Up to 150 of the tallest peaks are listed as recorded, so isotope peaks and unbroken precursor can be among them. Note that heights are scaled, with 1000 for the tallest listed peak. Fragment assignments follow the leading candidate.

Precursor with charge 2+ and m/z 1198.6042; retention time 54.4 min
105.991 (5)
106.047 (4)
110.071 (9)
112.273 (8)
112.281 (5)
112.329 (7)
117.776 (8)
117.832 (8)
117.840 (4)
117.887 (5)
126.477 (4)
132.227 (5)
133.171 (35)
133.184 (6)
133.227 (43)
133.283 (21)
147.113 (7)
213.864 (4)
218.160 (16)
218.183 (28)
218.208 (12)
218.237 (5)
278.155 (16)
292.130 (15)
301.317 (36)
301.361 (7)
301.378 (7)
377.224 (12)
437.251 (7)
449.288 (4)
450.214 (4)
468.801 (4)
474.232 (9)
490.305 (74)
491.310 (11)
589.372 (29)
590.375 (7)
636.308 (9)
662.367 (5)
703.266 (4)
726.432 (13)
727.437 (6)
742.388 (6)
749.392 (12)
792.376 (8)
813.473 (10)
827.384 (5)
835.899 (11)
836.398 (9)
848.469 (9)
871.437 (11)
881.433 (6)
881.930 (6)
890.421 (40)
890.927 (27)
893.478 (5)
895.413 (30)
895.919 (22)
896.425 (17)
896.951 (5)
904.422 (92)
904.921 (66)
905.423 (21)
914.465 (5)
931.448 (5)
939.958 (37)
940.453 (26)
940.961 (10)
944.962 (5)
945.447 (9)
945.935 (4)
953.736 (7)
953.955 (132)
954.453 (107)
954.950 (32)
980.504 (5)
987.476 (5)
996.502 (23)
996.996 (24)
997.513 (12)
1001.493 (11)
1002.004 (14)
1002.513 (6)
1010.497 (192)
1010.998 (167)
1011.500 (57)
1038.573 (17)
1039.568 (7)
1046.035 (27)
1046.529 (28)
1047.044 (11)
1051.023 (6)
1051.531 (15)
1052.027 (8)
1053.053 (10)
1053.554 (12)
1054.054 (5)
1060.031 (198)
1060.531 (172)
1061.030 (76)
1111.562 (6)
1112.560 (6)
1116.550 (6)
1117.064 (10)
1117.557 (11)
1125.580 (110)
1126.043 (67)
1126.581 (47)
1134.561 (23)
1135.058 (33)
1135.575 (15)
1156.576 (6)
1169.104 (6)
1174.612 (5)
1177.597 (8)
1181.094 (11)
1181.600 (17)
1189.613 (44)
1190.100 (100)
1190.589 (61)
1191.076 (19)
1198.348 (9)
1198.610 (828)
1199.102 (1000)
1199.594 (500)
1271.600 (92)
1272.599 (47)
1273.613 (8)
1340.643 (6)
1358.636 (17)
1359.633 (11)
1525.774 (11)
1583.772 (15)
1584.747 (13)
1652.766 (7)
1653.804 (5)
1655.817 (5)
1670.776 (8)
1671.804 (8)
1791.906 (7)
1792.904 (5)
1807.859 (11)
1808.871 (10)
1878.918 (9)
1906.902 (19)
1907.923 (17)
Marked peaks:
  147.113 y1 +K
  278.155 y2 +M
  377.224 y3 +V
  490.305 y4 +L
  589.372 y5 +V
  726.432 y6 +H
  813.473 y7 +S
  1038.573 y9 +PQ
  1525.774 y13
  1791.906 y15 +HE
  996.502 y17^2 +SI
  1053.053 y18^2 +L
  1117.064 y19^2 +Q
  292.130 b2 +YQ
  742.388 b6
  871.437 b7 +E
  1156.576 b9 +RE
  1271.600 b10 +D
  636.308 b10^2
  1358.636 b11 +S
  1583.772 b13 +PQ
  792.376 b13^2
  1670.776 b14 +S
  835.899 b14^2
  1807.859 b15 +H
  904.422 b15^2
  1906.902 b16 +V
  953.955 b16^2
  1010.497 b17^2 +L
  1060.031 b18^2 +V
  474.232 b4-18
  1340.643 b11-18
  1652.766 b14-18
  827.384 b14-17^2
  895.413 b15-18^2
  944.962 b16-18^2
  945.447 b16-17^2
  1001.493 b17-18^2
  1051.023 b18-18^2
  1051.531 b18-17^2
  1116.550 b19-18^2
  1878.918 a16
  1189.613 prec-18^2
  1190.100 prec-17^2
  1198.610 prec^2
  437.251 int SHVL
  449.288 int HVLV
  662.367 int PQSHVL
  110.071 immonium H
  491.310 y4 iso1
  590.375 y5 iso1
  727.437 y6 iso1
  836.398 b14^2 iso1
  895.919 b15-18^2 iso1
  896.425 b15-18^2 iso2
  904.921 b15^2 iso1
  905.423 b15^2 iso2
  954.453 b16^2 iso1
  954.950 b16^2 iso2
  996.996 y17^2 iso1
  1010.998 b17^2 iso1
  1011.500 b17^2 iso2
  1039.568 y9 iso1
  1052.027 b18-17^2 iso1
  1053.554 y18^2 iso1
  1054.054 y18^2 iso2
  1060.531 b18^2 iso1
  1061.030 b18^2 iso2
  1117.557 y19^2 iso1
  1199.102 prec^2 iso1
  1199.594 prec^2 iso2
  1272.599 b10 iso1
  1273.613 b10 iso2
  1359.633 b11 iso1
  1792.904 y15 iso1
  1808.871 b15 iso1
Possible identities:
- YQLSIHEREDSPQSHVLVMK (firm)
PTMs: none | Formula: C104H166N30O33S | Monoisotopic mass: 2395.1954 Da | Share of listed intensity explained: 81% | Backbone bonds with an ion: 16 of 19 | Protein match: Sodium/potassium-transporting ATPase subunit alpha-2 (Atp1a2, Q6PIE5) | Position in protein: 486-505 | Species: Mus musculus | Precursor neutral mass: 2395.194 Da

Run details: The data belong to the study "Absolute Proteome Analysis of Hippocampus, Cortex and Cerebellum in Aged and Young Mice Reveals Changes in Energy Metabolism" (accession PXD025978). Taxonomy: Mus musculus. Experimental condition: strain: C57BL/10J; extract: SDS lysate, MED FASP LysC and trypsin digest. Proteins were digested with trypsin. Spectra were acquired by HCD fragmentation; the instrument was Q Exactive HF.